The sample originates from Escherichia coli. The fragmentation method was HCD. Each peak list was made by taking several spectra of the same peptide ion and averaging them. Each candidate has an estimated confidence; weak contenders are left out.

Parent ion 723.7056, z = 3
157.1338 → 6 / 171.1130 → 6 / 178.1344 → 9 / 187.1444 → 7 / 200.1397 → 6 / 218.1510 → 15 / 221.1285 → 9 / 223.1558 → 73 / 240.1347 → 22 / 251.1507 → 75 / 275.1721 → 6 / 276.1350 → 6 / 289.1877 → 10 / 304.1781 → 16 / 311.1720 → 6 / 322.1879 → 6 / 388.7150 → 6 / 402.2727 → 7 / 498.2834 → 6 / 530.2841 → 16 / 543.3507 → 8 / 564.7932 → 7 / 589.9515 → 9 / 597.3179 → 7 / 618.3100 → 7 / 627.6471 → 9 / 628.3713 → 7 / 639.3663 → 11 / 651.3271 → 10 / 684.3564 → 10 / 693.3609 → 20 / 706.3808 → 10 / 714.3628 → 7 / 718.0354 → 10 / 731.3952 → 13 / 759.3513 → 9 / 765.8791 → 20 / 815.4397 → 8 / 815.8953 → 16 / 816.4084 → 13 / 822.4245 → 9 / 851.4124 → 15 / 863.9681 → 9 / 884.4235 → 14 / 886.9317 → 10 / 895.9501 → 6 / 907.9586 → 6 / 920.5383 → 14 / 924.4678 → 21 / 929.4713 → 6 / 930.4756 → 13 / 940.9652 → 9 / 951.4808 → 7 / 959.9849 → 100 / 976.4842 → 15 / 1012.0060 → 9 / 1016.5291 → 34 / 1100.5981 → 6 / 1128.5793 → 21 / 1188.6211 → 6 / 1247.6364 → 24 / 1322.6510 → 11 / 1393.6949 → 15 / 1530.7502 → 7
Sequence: HLAGFIHAC(+57.02)YSRQPELAAK
ID confidence: 0.99
Could also be: -
Modified residues: carbamidomethylation on C9 | Calculated monoisotopic mass: 2168.0949 Da | Backbone bonds with an ion: 13 of 18 | From protein: Homoserine kinase (thrB, P00547)
Annotation: {"y2 +AK": 218.1510, "y3 +A": 289.1877, "y4 +L": 402.2727, "y6 +PE": 628.3713, "y11": 1322.6510, "y12 +A": 1393.6949, "y13 +H": 1530.7502, "y13^2": 765.8791, "y14^2 +I": 822.4245, "y15^2 +F": 895.9501, "y16^2 +G": 924.4678, "y17^2 +A": 959.9849, "y18^2 +L": 1016.5291, "b2 +HL": 251.1507, "b3 +A": 322.1879, "b6 +GFI": 639.3663, "b7^2 +H": 388.7150, "b15^2": 884.4235, "b16^2 +L": 940.9652, "b17^2 +A": 976.4842, "b18^2 +A": 1012.0060, "y2-H2O": 200.1397, "y17-NH3^2": 951.4808, "b3-H2O": 304.1781, "a2": 223.1558, "prec-NH3^3": 718.0354, "int(AGF)": 276.1350}